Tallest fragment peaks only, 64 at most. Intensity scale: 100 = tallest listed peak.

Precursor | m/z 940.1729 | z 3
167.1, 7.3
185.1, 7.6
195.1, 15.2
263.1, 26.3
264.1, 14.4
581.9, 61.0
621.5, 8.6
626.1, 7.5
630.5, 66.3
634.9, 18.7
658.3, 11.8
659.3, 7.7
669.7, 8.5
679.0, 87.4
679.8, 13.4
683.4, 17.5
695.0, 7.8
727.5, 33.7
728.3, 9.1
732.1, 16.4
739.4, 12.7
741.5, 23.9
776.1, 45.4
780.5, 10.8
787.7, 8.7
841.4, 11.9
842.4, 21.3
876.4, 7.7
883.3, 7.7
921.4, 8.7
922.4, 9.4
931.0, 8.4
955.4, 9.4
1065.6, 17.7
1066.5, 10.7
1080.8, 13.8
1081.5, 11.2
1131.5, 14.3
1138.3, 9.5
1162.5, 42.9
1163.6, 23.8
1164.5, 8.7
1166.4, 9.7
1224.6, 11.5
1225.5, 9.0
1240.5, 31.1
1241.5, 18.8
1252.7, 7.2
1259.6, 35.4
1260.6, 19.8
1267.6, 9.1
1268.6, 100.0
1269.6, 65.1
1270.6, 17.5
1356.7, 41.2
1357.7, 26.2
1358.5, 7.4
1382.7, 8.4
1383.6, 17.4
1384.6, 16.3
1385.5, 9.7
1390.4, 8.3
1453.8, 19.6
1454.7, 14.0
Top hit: TEEQGIPR[Label:13C(6)15N(4)]PLHPPPPPPVQPPQHPR[Label:13C(6)15N(4)]
Assignment confidence: 0.99
Lower-ranked matches: none
Theoretical neutral mass: 2817.4942 Da; Precursor error: +1.0 ppm; Bonds covered: 12 of 24; Protein match: Apoptotic chromatin condensation inducer in the nucleus (ACIN1, Q9UKV3); Location: 1108-1132; Measured neutral mass: 2817.497 Da
Peak annotations:
167.1  y1-H2O
185.1  y1
581.9  y10++
630.5  y11++
634.9  b11++
658.3  b6
679.0  y12++
683.4  b12++
727.5  y13++
732.1  b13++
741.5  y6
776.1  y14++
780.5  b14++
921.4  b8
1065.6  y9
1066.5  y9 M+1
1081.5  y19++
1131.5  b10
1162.5  y10
1163.6  y10 M+1
1166.4  y21++
1259.6  y11
1260.6  y11 M+1
1268.6  b11
1269.6  b11 M+1
1356.7  y12
1357.7  y12 M+1
1453.8  y13
1454.7  y13 M+1

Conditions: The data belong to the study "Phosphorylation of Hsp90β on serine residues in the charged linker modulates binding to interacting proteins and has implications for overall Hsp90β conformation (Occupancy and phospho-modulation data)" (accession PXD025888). Organism(s): Homo sapiens. For these measurements the instrument was Orbitrap Fusion. Fragment masses are of low resolution, good to about 0.5 m/z.